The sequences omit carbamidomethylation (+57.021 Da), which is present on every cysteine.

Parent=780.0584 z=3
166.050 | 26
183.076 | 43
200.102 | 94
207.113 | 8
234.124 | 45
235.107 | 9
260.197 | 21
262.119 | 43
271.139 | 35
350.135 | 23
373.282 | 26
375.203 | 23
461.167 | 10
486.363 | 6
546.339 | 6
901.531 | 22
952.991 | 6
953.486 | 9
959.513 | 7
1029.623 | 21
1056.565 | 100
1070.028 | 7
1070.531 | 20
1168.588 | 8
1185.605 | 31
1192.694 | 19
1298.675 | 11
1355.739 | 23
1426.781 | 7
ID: AQAYDFSEAYYKTENAILIK (prob. 99%)
Formula: C108H160N24O34
Bond coverage: 11 of 19
Source protein: Amino acid transporter, amino acid-binding protein (SMU_817, Q8DUS9)
Organism: Streptococcus mutans
Stretches of unproven order: A1-Q2, D5-E8, T13-A16, I19-K20
Assigned peaks: {"260.197": "y2", "373.282": "y3", "486.363": "y4", "901.531": "y8", "1029.623": "y9", "1192.694": "y10", "1355.739": "y11", "1426.781": "y12", "952.991": "y16^2", "1070.028": "y18^2", "200.102": "b2", "271.139": "b3", "183.076": "b2-NH3", "207.113": "internal-AY-CO", "235.107": "internal-AY", "350.135": "internal-AYD", "953.486": "y16^2 M+1"}

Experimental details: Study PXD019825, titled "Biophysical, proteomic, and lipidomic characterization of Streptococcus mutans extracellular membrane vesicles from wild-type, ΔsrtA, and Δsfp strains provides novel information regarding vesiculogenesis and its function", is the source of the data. Organism(s): Streptococcus mutans serotype C. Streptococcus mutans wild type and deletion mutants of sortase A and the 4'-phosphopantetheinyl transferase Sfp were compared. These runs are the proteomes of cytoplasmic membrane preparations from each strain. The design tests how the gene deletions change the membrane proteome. Sample details: material: cytoplasmic membrane; medium: Terleckyj defined medium; genotype: sfp deletion. Enzyme: trypsin. MS instrument: Q Exactive HF.